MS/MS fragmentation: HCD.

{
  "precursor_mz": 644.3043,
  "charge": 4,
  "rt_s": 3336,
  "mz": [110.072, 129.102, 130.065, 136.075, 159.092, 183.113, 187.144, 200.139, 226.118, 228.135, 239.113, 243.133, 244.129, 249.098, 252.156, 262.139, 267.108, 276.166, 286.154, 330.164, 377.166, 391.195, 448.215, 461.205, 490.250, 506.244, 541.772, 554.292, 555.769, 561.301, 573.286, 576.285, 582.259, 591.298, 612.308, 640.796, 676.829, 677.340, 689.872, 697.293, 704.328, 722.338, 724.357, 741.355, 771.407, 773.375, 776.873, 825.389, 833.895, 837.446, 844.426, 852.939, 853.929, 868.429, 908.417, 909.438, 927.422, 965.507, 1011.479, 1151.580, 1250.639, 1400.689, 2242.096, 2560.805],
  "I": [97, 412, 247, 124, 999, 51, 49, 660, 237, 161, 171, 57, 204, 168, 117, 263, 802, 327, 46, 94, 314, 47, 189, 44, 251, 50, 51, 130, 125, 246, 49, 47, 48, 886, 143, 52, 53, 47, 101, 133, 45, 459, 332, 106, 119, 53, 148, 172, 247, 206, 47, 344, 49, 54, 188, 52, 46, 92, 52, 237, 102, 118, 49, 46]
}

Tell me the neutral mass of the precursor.
2573.188 Da, found by subtracting 1.00728 from the m/z and multiplying the difference by 4.

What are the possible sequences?
HEPAFDKWVIEEANWMTLDKD (prob. 99%)

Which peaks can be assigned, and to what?
110.072 = H immonium; 159.092 = W immonium; 239.113 = a2; 243.133 = internal IE; 244.129 = y2-H2O; 249.098 = b2-H2O; 262.139 = y2; 267.108 = b2; 286.154 = internal WV; 330.164 = internal TLD; 377.166 = y3; 391.195 = internal FDK; 461.205 = internal MTLD; 490.250 = y4; 555.769 = b9++; 573.286 = y5-H2O; 591.298 = y5; 612.308 = b10++; 676.829 = b11++; 697.293 = b6; 704.328 = y6-H2O; 722.338 = y6; 741.355 = b12++; 776.873 = b13++; 825.389 = b7; 833.895 = b14++; 908.417 = y7

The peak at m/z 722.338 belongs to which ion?
You are looking at y6 at m/z 722.338, which corresponds to the last 6 residues (MTLDKD), charge 1+.